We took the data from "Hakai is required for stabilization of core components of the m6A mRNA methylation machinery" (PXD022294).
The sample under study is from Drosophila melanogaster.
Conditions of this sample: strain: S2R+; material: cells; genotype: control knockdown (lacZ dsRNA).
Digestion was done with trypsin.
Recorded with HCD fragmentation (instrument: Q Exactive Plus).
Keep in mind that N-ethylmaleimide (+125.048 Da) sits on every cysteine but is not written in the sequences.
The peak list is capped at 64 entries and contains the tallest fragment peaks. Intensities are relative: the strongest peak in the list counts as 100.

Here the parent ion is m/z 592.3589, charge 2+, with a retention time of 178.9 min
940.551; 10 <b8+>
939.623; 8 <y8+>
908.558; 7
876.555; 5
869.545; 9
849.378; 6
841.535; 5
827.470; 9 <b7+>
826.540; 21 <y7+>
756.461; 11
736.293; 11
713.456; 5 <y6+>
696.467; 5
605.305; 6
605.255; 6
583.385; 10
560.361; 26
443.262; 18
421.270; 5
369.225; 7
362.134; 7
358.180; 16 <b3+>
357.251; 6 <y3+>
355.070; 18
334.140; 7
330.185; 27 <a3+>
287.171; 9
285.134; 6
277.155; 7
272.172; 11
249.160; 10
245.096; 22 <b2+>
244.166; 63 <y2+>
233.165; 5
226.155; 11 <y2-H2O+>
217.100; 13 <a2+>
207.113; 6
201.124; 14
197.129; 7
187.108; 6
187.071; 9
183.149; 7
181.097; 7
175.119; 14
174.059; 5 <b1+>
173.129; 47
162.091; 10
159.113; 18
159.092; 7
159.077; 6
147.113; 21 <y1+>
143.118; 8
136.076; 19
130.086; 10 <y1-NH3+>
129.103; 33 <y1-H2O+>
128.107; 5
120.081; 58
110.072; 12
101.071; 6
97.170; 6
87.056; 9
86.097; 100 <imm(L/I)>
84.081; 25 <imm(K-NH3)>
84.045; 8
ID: (ac)-MAILDKLLPK, 85%; or another sequence or form, 15%
PTMs: acetylation on the N-terminus
Mass error: -1.2 ppm
Matched intensity: 45%
Cleavages seen: 7 of 9
Source protein: Chromatin-remodeling complex ATPase chain Iswi (Iswi, Q24368)
Position in protein: 433-442
Taxon: Drosophila melanogaster
Order not fixed by the main ion series: D5-L7